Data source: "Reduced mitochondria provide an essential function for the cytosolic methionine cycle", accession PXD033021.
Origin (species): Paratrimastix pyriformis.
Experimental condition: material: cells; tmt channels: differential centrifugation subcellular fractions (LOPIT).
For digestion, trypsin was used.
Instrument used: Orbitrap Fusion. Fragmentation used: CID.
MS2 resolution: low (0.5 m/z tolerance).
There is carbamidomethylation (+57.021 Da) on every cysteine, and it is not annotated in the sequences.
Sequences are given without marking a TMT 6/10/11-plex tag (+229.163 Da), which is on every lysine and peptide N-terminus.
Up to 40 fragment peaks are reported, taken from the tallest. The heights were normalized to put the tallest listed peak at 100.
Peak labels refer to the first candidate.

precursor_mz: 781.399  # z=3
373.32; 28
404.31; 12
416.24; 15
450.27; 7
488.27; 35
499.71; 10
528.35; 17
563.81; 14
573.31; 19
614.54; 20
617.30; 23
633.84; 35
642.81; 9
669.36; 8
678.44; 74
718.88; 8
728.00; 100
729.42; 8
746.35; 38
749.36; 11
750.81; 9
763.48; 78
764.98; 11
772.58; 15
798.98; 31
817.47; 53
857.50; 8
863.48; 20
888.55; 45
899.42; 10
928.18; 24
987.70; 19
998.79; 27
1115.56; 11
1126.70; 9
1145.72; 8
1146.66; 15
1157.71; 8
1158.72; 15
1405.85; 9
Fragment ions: 373.32 = y3 +PTR | 488.27 = y4 +D | 617.30 = y5 +E | 746.35 = y6 +E | 817.47 = y7 +A | 888.55 = y8 +A | 987.70 = y9 +V | 1115.56 = y11 +GA | 573.31 = b5 | 899.42 = b9 | 450.27 = b9²⁺ | 528.35 = b11²⁺ +VG | 1126.70 = b12 +A | 563.81 = b12²⁺ | 614.54 = b13²⁺ +T | 642.81 = b14²⁺ +G | 678.44 = b15²⁺ +A | 728.00 = b16²⁺ +V | 763.48 = b17²⁺ +A | 798.98 = b18²⁺ +A | 863.48 = b19²⁺ +E | 928.18 = b20²⁺ +E | 633.84 = b14-H2O²⁺ | 669.36 = b15-H2O²⁺ | 718.88 = b16-H2O²⁺
Interpretation: GSAGAPSAAVGATGAVAAEEDPTR (prob. 99%)
PTMs: only the fixed ones
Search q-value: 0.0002
Protein match: Multidrug resistance-associated protein 9 (PAPYR_10081, A0ABQ8U9G3)